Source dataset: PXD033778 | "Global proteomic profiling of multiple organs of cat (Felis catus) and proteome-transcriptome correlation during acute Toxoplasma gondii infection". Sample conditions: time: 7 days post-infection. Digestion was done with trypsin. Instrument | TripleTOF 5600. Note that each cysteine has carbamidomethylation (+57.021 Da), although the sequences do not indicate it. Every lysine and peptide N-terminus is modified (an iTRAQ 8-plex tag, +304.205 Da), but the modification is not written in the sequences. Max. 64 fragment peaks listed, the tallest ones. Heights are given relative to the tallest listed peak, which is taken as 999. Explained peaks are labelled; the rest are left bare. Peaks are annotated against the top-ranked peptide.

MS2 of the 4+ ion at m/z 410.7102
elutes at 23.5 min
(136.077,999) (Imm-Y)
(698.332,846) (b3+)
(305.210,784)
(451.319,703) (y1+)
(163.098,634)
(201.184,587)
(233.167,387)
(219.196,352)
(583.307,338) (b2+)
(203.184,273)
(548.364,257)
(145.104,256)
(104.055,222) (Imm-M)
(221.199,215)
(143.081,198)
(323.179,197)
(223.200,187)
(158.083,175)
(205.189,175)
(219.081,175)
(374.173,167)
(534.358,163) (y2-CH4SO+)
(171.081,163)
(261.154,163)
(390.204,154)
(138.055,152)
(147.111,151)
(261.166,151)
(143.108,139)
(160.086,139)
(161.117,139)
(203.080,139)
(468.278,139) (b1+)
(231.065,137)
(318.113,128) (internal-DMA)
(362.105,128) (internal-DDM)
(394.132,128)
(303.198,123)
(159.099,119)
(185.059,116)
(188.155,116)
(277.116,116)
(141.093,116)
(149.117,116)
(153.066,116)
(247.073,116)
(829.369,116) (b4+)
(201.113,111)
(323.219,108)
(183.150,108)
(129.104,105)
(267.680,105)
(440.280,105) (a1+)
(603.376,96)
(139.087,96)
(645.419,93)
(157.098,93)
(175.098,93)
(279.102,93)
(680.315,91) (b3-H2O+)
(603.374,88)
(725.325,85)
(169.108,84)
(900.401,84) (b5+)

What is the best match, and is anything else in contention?
  YDDMAAAM[Oxidation]K (good)

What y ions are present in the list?
y1.

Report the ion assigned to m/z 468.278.
The ion b1+ gives the peak at m/z 468.278; it corresponds to the first residue (Y), charge 1+.

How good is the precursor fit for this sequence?
The calculated m/z is 410.7124, so the error is -5.5 ppm.

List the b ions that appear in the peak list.
b1, b2, b3, b4 and b5.